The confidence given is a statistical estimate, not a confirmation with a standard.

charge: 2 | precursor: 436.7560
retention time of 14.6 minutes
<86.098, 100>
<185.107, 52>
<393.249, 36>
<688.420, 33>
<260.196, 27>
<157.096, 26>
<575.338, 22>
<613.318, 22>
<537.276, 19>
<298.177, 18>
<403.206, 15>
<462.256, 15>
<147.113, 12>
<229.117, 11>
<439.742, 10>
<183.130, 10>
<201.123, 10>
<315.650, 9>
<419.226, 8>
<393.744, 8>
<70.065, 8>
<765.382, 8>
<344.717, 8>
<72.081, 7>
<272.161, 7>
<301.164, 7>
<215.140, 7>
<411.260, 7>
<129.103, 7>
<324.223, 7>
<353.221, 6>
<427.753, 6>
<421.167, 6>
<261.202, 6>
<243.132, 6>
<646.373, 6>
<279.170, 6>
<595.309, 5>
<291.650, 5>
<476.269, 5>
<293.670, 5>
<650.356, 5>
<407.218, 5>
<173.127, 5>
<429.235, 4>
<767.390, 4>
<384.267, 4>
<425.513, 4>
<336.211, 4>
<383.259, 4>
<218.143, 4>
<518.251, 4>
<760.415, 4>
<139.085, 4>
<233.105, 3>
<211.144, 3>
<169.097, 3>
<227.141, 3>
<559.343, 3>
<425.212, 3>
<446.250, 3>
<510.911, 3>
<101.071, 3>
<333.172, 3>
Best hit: LPSLSLDK
Conf.: more likely than not
Other candidates: LPSLSDLK - less likely
The order of two neighbouring residues is in doubt.
Observed mass: 871.497 Da
Assigned peaks under the best match: Imm-P (70.065), Imm-L/I (86.098), y1-H2O (129.103), y1 (147.113), b2 (211.144), y5-H2O^2 (279.170), b3 (298.177), b4-H2O (393.249), b4 (411.260), precursor-H2O^2 (427.753), internal LSLD (429.235), y4 (462.256), y5 (575.338), internal PSLSLD (613.318)

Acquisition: The sample derives from Methylotuvimicrobium alcaliphilum 20Z. Conditions of this sample: material: cells; medium: Pi medium with methane. Protease for the digest: trypsin. Instrument used: 6550 iFunnel Q-TOF LC/MS.